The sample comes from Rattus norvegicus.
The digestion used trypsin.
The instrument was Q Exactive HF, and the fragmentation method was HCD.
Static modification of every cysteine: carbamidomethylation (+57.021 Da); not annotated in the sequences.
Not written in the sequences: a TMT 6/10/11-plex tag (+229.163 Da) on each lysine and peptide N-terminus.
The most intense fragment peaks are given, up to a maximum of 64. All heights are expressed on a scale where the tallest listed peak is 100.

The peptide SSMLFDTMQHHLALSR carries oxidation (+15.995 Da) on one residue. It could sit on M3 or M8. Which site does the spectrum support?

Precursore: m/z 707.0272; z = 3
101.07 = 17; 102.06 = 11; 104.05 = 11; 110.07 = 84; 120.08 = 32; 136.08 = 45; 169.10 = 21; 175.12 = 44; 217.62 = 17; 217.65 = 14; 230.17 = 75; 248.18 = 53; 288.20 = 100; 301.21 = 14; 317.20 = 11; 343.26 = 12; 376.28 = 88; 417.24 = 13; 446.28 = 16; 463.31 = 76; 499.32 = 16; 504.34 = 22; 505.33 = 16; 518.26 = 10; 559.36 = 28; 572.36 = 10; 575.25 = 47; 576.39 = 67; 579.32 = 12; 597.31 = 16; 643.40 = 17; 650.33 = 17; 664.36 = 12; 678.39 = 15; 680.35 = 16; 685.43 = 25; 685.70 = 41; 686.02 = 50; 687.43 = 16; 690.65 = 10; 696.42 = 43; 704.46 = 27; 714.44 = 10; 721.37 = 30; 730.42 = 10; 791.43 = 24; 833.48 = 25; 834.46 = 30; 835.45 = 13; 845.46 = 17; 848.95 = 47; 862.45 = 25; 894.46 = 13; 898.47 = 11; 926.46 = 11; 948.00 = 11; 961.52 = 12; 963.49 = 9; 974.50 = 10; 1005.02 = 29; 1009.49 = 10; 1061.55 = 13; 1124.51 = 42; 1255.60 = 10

The modification is placed on M3, which gives SSM[Oxidation]LFDTMQHHLALSR. The ions y10++ at 597.31, b4+ at 664.36 and b6+ at 926.46 fit M3 and not M8.

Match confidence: 0.99
Peak identities:
175.12	y1+
446.28	y4+
559.36	y5+
696.42	y6+
833.48	y7+
417.24	y7++
961.52	y8+
597.31	y10++
317.20	b1+
664.36	b4+
926.46	b6+
862.45	b6-CH4SO+
1009.49	b7-H2O+
685.70	p-CH4SO+++
101.07	immonium Q
104.05	immonium M
110.07	immonium H
120.08	immonium F
230.17	cleaved tag
Another precursor seems to contribute: LQTASDESYKDPTNIQLSK (4+, m/z 707.15): y1+ 376.28, y2+ 463.31, b3+ 572.36, y3+ 576.39, b4+ 643.40, b6+ 845.46, b7+ 974.50